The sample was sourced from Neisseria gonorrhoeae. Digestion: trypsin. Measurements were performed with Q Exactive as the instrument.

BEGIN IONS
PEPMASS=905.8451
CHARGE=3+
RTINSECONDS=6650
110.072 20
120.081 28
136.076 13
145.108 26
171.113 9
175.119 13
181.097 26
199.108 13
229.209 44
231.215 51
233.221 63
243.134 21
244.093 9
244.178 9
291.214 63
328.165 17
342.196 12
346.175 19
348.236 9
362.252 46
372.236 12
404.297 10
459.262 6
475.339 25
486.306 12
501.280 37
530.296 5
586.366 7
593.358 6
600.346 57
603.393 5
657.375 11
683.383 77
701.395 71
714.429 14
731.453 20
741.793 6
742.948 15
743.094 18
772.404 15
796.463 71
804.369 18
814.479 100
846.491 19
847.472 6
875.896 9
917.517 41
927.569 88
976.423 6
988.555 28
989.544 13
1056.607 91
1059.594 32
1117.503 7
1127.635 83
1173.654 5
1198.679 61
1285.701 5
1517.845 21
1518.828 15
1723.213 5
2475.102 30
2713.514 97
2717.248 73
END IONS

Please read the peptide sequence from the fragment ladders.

The precursor is at m/z 905.8451, its charge is 3+, and its neutral mass is 2714.513 Da.

For the y series, read from the C-terminus and start from water plus a proton (19.018):
y1 291.214: +272.196 = K(+144.10)
y2 362.252: +71.038 = A
y3 475.339: +113.087 = L/I
y4 603.393: +128.054 = Q
y5 731.453: +128.060 = Q
y 917.517: +186.064 = possibly W, or A + D, or E + G (order not shown)
y 988.555: +71.038 = A
y 1059.594: +71.039 = A
y 1517.845: +458.251 = an open gap
MH+ minus the last y ion: 1197.68 = an open gap

b ions in order from the N-terminus, measured from a proton (1.007):
b1 244.178: +243.171 = V with the terminal +144.10
b 372.236: +128.058 = possibly Q, or A + G (order not shown)
b 501.280: +129.044 = E
b 600.346: +99.066 = V
b 701.395: +101.049 = T
b 814.479: +113.084 = L/I
b 927.569: +113.090 = L/I
b 1056.607: +129.038 = E
b 1127.635: +71.028 = A
b 1198.679: +71.044 = A

These singly charged ions give only part of the sequence: (itraq4)-V[128.058]EVTLLEAA[458.251]AA[186.064]QQLAK(itraq4). L = Leu or Ile.

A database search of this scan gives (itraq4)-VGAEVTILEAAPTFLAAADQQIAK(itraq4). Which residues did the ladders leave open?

Gap 128.058 -> GA (128.059)
Gap 458.251 -> PTFL (458.253)
Gap 186.064 -> AD (186.064)
The whole peptide comes to 2714.510 Da, against 2714.513 measured.

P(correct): 0.99
Peak annotations: 814.479 (b7+), 1056.607 (b9+), 927.569 (b8+), 1127.635 (b10+), 683.383 (b6-H2O+), 796.463 (b7-H2O+), 701.395 (b6+), 291.214 (y1+), 1198.679 (b11+), 600.346 (b5+), 362.252 (y2+), 917.517 (y7+), 501.280 (b4+), 1059.594 (y9+), 988.555 (y8+), 120.081 (imm(F)), 181.097 (int. PT-H2O), 145.108 (tag ion), 475.339 (y3+), 1517.845 (y13+), 243.134 (int. LE), 731.453 (y5+), 346.175 (int. PTF), 328.165 (int. PTF-H2O), 714.429 (y5-NH3+), 199.108 (int. PT), 372.236 (b3+), 171.113 (int. PT-CO), 244.093 (int. DQ), 244.178 (b1+), 586.366 (y4-NH3+), 459.262 (y7++), 603.393 (y4+), 530.296 (y9++)